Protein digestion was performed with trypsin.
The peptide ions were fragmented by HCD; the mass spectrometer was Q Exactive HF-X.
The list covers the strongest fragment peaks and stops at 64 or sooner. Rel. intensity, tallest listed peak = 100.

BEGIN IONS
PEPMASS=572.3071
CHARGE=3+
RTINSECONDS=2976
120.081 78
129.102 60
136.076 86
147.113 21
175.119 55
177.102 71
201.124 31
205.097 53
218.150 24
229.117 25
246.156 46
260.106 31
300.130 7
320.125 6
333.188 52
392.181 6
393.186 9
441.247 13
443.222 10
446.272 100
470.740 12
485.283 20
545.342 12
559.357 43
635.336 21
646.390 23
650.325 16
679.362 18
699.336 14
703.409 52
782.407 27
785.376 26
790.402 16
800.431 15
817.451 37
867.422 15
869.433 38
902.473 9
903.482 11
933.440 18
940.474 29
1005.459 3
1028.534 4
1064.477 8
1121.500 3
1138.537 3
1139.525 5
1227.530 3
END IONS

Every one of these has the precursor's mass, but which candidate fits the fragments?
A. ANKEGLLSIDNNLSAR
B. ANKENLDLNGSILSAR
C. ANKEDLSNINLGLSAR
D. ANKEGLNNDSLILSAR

Best fit: B
Matched ions (b and y): 7 for A, 10 for B, 6 for C and 7 for D.

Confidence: 99%
Fragment ions: 175.119 is y1, 246.156 is y2, 333.188 is y3, 443.222 is b4, 446.272 is y4, 559.357 is y5, 646.390 is y6, 703.409 is y7, 785.376 is b7, 800.431 is y8-NH3, 817.451 is y8, 1028.534 is y10-NH3, 1138.537 is b11-H2O, 1139.525 is b11-NH3